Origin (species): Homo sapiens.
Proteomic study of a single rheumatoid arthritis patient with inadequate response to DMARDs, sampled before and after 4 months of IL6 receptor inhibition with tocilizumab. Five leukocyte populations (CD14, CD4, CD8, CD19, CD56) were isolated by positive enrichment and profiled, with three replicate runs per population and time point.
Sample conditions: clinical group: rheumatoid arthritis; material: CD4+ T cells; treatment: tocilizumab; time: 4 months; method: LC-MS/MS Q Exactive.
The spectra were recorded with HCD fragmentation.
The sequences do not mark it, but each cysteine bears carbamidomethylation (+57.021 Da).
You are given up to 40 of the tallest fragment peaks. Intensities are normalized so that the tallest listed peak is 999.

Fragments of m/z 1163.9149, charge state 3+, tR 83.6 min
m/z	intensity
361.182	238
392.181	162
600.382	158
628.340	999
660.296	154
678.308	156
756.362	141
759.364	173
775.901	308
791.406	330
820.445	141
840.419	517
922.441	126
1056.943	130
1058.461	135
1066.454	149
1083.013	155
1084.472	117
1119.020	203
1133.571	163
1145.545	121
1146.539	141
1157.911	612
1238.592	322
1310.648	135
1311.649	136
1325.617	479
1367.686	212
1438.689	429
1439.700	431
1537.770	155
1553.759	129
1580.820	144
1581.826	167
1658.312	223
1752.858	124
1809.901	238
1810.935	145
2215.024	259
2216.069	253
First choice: IM[Oxidation]KCDVDIRKDLYANTVLSGGTTMYPGIADR 0.90
Calculated mass: 3488.7102 Da
Mass error: +3.6 ppm
Precursor neutral mass: 3488.723 Da
Labelled peaks:
361.182: y3
628.340: y6
791.406: y7
922.441: y8
1238.592: y12
1325.617: y13
1438.689: y14
1537.770: y15
1752.858: y17
1658.312: b30 2+
1157.911: p-H2O 3+
392.181: internal-DLY
1439.700: y14 13C